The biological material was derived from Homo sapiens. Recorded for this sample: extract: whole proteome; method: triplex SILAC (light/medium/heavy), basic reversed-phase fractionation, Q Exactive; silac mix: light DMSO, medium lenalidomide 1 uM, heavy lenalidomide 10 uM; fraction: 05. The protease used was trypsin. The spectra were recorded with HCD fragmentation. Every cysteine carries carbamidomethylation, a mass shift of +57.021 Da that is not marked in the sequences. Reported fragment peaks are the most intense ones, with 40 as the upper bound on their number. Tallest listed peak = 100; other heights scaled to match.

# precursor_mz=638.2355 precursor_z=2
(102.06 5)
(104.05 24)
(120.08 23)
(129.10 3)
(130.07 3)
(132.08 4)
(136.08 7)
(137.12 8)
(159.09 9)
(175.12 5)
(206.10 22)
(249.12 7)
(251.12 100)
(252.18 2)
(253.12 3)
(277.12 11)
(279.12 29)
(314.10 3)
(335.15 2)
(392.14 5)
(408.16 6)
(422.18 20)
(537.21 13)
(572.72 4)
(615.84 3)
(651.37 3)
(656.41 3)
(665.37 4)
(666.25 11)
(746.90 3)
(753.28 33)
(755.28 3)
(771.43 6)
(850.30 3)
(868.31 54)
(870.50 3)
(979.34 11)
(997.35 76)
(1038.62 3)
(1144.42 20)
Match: MFEDSEDSCR (confidence 0.99)
Precursor mass error: +1.6 ppm; Intensity explained: 83%; From protein: Nuclear body protein SP140-like protein (SP140L, Q9H930); Position in protein: 88-97; Organism: Homo sapiens; Measured neutral mass: 1274.456 Da
Peak assignments: a2 (251.12), y8 (997.35), y7 (868.31), y6 (753.28), b2 (279.12), imm(M) (104.05), imm(F) (120.08), y9 (1144.42), y3 (422.18), y4 (537.21), y8-H2O (979.34), FE internal (277.12), y5 (666.25), FE-CO internal (249.12), b3 (408.16), FED internal (392.14), y1 (175.12), imm(E) (102.06), y9²⁺ (572.72), y7-H2O (850.30), y2 (335.15)